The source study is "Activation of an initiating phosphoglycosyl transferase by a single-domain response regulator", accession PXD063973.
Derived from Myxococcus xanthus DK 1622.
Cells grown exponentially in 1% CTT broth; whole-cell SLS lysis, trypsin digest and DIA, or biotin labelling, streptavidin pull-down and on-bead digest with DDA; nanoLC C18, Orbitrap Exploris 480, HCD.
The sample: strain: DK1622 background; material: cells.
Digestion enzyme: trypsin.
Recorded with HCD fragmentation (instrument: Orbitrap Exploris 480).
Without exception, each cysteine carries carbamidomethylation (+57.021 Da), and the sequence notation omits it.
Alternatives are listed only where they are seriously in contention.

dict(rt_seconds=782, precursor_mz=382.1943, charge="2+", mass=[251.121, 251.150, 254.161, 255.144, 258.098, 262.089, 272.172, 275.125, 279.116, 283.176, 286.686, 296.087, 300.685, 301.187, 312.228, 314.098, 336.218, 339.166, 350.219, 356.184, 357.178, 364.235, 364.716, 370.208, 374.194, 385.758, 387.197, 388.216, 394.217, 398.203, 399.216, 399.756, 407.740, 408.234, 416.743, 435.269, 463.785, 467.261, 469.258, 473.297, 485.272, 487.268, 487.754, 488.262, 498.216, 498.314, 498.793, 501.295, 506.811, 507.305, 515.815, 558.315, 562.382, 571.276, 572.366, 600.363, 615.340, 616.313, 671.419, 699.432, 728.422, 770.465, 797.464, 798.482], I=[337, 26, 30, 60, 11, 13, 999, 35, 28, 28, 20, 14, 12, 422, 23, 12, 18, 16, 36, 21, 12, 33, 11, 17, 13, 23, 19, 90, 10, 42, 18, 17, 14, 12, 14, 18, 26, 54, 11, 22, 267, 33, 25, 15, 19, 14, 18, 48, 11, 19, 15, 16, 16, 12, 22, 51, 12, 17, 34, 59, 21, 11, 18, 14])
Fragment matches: 301.187 -> y3; 388.216 -> y4; 485.272 -> y5; 616.313 -> y6; 279.116 -> b2; 283.176 -> y3-H2O; 370.208 -> y4-H2O; 467.261 -> y5-H2O; 251.121 -> a2; 339.166 -> PSPG internal
Proposed sequence: FMPSPGK
Match probability: 0.95
Competing matches: none found
PTMs: none; Chemical formula: C35H54N8O9S; Calculated monoisotopic mass: 762.3734 Da; Cleavages seen: 4 of 6; Source protein: Propionyl-CoA carboxylase, alpha subunit (pccA, Q1DDA2); Taxon: Myxococcus xanthus; Termini: one end was not made by the enzyme